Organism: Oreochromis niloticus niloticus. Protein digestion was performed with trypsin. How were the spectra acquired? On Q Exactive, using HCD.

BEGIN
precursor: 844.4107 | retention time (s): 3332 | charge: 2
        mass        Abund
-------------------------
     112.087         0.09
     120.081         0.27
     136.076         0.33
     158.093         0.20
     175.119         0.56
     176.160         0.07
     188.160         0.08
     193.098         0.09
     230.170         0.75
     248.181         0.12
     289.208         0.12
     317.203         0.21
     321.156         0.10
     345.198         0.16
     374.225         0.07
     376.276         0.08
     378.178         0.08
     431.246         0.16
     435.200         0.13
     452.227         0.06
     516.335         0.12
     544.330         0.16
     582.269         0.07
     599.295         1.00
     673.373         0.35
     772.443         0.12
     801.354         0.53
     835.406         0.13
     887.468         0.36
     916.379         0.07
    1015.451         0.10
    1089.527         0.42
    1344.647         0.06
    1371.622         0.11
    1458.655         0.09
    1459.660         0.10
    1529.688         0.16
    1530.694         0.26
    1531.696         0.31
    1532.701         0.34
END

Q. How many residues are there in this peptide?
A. 14 amino acid residues.

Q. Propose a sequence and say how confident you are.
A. (tmt)-SGGLEVDSDFGGYR
Conf.: 0.99
Other candidates: none in contention

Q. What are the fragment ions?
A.
112.087  imm R-NH3
120.081  imm F
136.076  imm Y
158.093  y1-NH3
175.119  y1
230.170  whole tag
289.208  a1
317.203  b1
321.156  y2-NH3
374.225  b2
378.178  y3-NH3
431.246  b3
435.200  y4-NH3
452.227  y4
516.335  a4
544.330  b4
582.269  y5-NH3
599.295  y5
673.373  b5
772.443  b6
801.354  y7
835.406  precursor-H2O++
887.468  b7
916.379  y8
1015.451  y9
1089.527  b9
1371.622  y13

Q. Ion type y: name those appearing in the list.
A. y1, y4, y5, y7, y8, y9 and y13.

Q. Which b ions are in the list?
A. b1, b2, b3, b4, b5, b6, b7 and b9.

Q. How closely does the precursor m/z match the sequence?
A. With a calculated m/z of 844.4099, the error comes to +1.0 ppm.